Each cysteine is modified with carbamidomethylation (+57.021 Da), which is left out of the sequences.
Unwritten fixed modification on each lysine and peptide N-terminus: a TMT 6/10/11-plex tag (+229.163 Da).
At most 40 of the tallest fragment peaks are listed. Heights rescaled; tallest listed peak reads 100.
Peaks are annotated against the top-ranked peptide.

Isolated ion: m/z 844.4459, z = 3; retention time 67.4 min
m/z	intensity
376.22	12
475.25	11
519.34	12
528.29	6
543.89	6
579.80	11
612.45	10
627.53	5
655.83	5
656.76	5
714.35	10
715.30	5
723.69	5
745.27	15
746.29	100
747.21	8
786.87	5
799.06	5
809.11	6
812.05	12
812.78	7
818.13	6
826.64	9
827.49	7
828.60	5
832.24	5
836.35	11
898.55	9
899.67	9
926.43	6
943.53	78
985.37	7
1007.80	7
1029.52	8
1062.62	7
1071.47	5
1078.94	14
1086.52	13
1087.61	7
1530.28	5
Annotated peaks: 943.53 (b7), 745.27 (b5), 1078.94 (b19++), 1086.52 (y8), 519.34 (b3), 376.22 (y1), 579.80 (b9++), 475.25 (y2), 836.35 (y14-H2O++), 714.35 (b12-H2O++), 612.45 (y3), 898.55 (y6), 1087.61 (y8 isotope), 985.37 (y7), 543.89 (y8++), 1071.47 (b8)
Match: SMAPEPTQSSTVTSSAQHVK
Chance of being right: 0.99
Calculated mass: 2530.3103 Da; Mass error: +2.2 ppm; Share of listed intensity explained: 48%; Bond coverage: 11 of 19; Organism: Mus musculus; Precursor neutral mass: 2530.316 Da

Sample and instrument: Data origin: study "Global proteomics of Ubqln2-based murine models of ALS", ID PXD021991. The study's record names Homo sapiens and Mus musculus. Recorded for this sample: material: hippocampus; tmt channels: Ubqln2 knockout and wild type littermates mixed; method: TMT10-plex SPS-MS3, Orbitrap Fusion; fraction: 3. Proteolysis: trypsin. Method used for fragmentation: CID. Fragment tolerance: 0.5 m/z.